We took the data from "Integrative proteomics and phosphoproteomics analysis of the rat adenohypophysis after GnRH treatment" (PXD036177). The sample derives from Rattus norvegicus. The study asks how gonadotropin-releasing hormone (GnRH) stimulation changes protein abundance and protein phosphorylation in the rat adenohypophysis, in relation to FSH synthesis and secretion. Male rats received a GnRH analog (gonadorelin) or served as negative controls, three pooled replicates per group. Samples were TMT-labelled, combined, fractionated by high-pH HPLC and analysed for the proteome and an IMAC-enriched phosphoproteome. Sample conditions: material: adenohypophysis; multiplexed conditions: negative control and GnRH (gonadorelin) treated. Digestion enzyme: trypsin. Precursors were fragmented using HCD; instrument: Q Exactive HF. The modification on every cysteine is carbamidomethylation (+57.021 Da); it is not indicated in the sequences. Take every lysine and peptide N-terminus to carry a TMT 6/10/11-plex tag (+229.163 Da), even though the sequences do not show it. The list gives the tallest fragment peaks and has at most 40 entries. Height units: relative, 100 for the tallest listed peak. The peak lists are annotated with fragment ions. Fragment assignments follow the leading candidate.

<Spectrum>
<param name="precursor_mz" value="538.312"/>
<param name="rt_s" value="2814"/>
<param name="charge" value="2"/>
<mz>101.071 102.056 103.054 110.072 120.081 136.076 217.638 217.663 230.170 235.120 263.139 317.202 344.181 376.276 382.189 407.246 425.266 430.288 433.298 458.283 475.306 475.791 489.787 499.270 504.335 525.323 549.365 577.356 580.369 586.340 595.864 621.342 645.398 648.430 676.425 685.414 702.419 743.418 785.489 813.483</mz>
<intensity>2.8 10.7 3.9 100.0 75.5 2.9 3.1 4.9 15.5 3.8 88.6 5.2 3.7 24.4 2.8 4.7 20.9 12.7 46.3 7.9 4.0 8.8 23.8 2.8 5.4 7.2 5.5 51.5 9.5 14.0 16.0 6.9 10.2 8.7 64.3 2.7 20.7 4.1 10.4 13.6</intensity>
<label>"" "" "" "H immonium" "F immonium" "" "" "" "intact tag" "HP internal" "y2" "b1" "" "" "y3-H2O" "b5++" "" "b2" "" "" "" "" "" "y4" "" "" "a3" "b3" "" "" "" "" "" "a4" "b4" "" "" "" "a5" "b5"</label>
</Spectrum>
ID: SLFVHPF
Reliability: probable
Modifications: only the fixed ones; Formula: C51[13C]4H79N10[15N]O11; Calculated monoisotopic mass: 1074.6065 Da; Explained intensity: 64%; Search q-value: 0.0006; From protein: Ubiquitin conjugation factor E4 A (Ube4a, Q6P7A2); Taxon: Rattus norvegicus; Neutral mass: 1074.609 Da; Order not fixed by the main ion series: P6-F7